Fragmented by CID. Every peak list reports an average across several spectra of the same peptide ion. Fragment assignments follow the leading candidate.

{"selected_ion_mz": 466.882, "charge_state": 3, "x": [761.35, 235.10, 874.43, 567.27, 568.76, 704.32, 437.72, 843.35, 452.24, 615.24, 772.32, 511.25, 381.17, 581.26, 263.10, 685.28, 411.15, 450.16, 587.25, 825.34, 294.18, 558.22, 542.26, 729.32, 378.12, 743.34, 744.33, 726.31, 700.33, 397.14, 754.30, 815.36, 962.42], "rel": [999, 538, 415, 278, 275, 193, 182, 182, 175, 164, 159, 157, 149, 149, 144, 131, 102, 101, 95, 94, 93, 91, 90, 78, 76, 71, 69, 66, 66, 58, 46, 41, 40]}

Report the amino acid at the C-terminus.
K (lysine).

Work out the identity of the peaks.
294.18 [y2 +FK]; 452.24 [y4 +SA]; 567.27 [y5 +D]; 704.32 [y6 +H]; 761.35 [y7 +G]; 381.17 [y7^2]; 874.43 [y8 +L]; 437.72 [y8^2]; 511.25 [y9^2 +F]; 568.76 [y10^2 +D]; 263.10 [b2 +DF]; 378.12 [b3 +D]; 743.34 [y7-H2O]; 235.10 [a2]; 397.14 [internal GHDS]; 411.15 [internal HDSA]; 744.33 [y7-H2O 13C]

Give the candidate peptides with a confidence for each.
DFDFLGHDSAFK [99%]

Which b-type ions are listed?
b2 and b3.